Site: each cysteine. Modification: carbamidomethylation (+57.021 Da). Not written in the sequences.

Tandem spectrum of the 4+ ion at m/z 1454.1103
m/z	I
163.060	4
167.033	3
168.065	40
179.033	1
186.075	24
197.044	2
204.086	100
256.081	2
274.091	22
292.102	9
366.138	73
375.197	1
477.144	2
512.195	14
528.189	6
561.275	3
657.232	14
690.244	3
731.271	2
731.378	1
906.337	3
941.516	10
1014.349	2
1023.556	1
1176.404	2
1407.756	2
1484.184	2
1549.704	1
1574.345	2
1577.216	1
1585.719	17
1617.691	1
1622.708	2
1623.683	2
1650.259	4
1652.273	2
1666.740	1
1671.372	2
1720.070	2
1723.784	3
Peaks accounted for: none
Suggested sequence: none found
Precursor neutral mass: 5812.412 Da

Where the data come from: Proteins digested either in solution (ISD) or by protein aggregation capture (PAC); optional plasma pretreatments coded SMSC and RPR; LC-MS/MS proteomics. Proteins were subjected to digestion with trypsin. Fragmented by HCD.